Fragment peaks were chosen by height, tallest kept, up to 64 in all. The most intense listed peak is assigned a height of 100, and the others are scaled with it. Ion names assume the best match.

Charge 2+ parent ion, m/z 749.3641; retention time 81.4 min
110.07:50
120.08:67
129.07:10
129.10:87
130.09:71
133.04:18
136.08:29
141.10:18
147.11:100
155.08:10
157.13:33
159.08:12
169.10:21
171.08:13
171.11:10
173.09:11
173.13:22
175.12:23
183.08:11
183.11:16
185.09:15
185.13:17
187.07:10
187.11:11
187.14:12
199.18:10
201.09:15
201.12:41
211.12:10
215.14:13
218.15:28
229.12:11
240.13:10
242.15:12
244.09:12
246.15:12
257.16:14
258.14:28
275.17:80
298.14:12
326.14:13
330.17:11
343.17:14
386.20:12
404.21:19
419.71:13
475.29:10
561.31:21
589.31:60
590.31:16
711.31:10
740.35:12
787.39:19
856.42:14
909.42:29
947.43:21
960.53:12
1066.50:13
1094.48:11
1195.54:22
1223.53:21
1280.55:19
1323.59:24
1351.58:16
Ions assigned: 147.11 -> y1 +K, 218.15 -> y2 +A, 275.17 -> y3 +G, 404.21 -> y4 +E, 711.31 -> y6 +C[Carbamidomethyl]F, 909.42 -> y8 +PT, 343.17 -> b3 +ARD, 589.31 -> b5 +VF, 947.43 -> b8 +PTC[Carbamidomethyl], 1223.53 -> b10 +FE, 129.10 -> y1-H2O, 130.09 -> y1-NH3, 201.12 -> y2-NH3, 257.16 -> y3-H2O, 258.14 -> y3-NH3, 386.20 -> y4-H2O, 211.12 -> b2-NH3, 326.14 -> b3-NH3, 740.35 -> precursor-H2O²⁺, 129.07 -> int(GA), 159.08 -> int(EG-CO), 187.07 -> int(EG), 120.08 -> immonium F, 133.04 -> immonium C(cam)
Top candidate: ARDVFPTC[Carbamidomethyl]FEGAK
P(correct): 0.99
Formula: C66H100N18O20S
Share of listed intensity explained: 55%
Bonds covered: 8 of 12
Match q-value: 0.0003
Protein's organism: Caenorhabditis elegans
Stretches of unproven order: A1-D3, V4-F5, P6-T7

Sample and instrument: The study covers Caenorhabditis elegans and Homo sapiens. Proteins were subjected to digestion with trypsin. Setup: Q Exactive HF, HCD.